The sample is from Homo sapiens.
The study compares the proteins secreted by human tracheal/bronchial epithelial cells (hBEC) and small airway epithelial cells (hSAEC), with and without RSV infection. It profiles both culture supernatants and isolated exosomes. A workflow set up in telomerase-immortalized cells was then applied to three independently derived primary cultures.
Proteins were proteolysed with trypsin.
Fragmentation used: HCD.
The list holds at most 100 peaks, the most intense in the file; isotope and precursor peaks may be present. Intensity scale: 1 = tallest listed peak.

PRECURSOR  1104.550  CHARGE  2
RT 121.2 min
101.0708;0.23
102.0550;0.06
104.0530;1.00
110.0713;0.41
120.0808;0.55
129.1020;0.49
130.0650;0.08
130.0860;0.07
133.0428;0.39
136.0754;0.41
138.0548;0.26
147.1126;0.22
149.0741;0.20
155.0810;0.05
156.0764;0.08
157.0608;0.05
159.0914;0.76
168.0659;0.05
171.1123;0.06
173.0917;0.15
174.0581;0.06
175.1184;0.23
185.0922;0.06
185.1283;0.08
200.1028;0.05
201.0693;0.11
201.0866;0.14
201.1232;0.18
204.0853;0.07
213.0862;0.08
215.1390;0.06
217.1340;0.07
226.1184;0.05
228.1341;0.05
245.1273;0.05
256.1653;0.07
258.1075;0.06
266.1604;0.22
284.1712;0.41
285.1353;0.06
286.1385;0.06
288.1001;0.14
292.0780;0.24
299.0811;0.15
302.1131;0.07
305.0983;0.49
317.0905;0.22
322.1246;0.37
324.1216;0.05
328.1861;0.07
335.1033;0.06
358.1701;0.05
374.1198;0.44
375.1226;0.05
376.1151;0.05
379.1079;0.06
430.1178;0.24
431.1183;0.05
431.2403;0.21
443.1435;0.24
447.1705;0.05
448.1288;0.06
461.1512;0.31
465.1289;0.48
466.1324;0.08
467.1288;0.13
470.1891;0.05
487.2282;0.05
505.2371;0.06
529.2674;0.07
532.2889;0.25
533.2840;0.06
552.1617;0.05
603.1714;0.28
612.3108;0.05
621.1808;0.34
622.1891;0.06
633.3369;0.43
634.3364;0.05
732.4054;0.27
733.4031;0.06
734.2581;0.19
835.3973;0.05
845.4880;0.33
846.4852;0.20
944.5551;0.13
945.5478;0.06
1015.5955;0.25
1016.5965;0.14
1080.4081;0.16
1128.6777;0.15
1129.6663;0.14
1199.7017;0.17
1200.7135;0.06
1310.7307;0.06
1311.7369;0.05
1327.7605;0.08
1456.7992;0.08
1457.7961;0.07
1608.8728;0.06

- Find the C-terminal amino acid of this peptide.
  It is lysine (K).

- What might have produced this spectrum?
  [Acetyl]-MMC[Carbamidomethyl]SSLEQALAVLVTTFHK (prob. 0.99)

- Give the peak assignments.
  101.0708 immonium Q, 102.0550 immonium E, 104.0530 immonium M, 110.0713 immonium H, 120.0808 immonium F, 129.1020 y1-H2O, 130.0860 y1-NH3, 133.0428 immonium C(cam), 147.1126 y1, 171.1123 internal-AV, 174.0581 b1, 185.1283 internal-AL, 200.1028 internal-QA, 201.1232 internal-SL, 256.1653 internal-ALA, 258.1075 internal-EQ, 266.1604 y2-H2O, 284.1712 y2, 285.1353 internal-FH, 292.0780 internal-MC[Carbamidomethyl], 305.0983 b2, 317.0905 internal-C[Carbamidomethyl]SS-H2O, 335.1033 internal-C[Carbamidomethyl]SS, 379.1079 internal-MC[Carbamidomethyl]S, 431.2403 y3, 465.1289 b3, 466.1324 b3 iso1, 487.2282 internal-TTFH, 532.2889 y4, 552.1617 b4, 621.1808 b5-H2O, 622.1891 b5-H2O iso1, 633.3369 y5, 634.3364 y5 iso1, 732.4054 y6, 733.4031 y6 iso1, 734.2581 b6-H2O, 845.4880 y7, 846.4852 y7 iso1, 944.5551 y8, 1015.5955 y9, 1016.5965 y9 iso1, 1080.4081 b9, 1128.6777 y10, 1199.7017 y11, 1200.7135 y11 iso1, 1327.7605 y12, 1456.7992 y13, 1457.7961 y13 iso1

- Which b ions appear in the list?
  b1, b2, b3, b4 and b9.

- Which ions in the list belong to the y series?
  y1, y2, y3, y4, y5, y6, y7, y8, y9, y10, y11, y12 and y13.

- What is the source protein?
  Protein S100-A2 (S100A2, P29034), residues 1 to 19.